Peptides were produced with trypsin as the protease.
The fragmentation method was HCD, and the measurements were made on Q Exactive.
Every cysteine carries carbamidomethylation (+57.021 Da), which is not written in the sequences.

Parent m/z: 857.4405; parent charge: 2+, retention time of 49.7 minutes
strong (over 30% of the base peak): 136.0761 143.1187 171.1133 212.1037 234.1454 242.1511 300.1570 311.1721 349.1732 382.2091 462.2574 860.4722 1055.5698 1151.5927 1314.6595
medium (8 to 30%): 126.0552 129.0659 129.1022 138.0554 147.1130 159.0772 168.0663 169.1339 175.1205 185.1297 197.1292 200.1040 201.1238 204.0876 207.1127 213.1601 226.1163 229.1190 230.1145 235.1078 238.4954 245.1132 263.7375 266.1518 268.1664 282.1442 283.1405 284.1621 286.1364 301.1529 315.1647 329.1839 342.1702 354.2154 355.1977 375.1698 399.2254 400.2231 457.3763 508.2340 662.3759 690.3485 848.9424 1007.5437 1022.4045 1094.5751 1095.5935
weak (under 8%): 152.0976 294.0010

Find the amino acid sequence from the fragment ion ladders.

The 2+ precursor ion, m/z 857.4405, has neutral mass 1712.866 Da.

The y-ion series, read from the C-terminus, with a start of 19.018 (water plus a proton):
y1 147.1130: +128.0952 = K
y2 234.1454: +87.0324 = S
y3 349.1732: +115.0278 = D
y4 462.2574: +113.0842 = L/I
y6 662.3759: +200.1185 = maybe L/I + S, or T + V; order not shown
y8 860.4722: +198.0963 = maybe P + T; order not shown
y9 1007.5437: +147.0715 = F
y10 1094.5751: +87.0314 = S
y11 1151.5927: +57.0176 = G
y12 1314.6595: +163.0668 = Y
MH+ - last y ion: 399.21 = residues not identified by this step

b ions: N-terminus first, starting mass one proton (1.007):
b2 171.1133: +170.1060 = maybe A + V, or G + L/I; order not shown
b3 242.1511: +71.0378 = A
b4 329.1839: +87.0328 = S
b5 400.2231: +71.0392 = A

The steps fix [170.1060 Da]ASAYGSF[198.0963 Da][200.1185 Da]LDSK, where a mass stands for residues that they leave open. I and L are not distinguished.

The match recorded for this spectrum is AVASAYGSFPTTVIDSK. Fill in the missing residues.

170.1060 Da is AV, whose residues add up to 170.106.
198.0963 Da is PT, whose residues add up to 198.100.
200.1185 Da is TV, whose residues add up to 200.116.
The whole peptide comes to 1712.862 Da, against 1712.866 measured.

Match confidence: 99%
Assignments:
129.1022	y1-H2O
136.0761	Y immonium
143.1187	a2
147.1130	y1
159.0772	internal AS
171.1133	b2
201.1238	internal TV
207.1127	internal AY-CO
212.1037	internal ASA-H2O
213.1601	internal VI
229.1190	internal ID
230.1145	internal ASA
234.1454	y2
235.1078	internal AY
242.1511	b3
282.1442	internal PTT-H2O
300.1570	internal PTT
311.1721	b4-H2O
329.1839	b4
349.1732	y3
382.2091	b5-H2O
399.2254	internal PTTV
400.2231	b5
462.2574	y4
662.3759	y6
860.4722	y8
1007.5437	y9
1094.5751	y10
1151.5927	y11
1314.6595	y12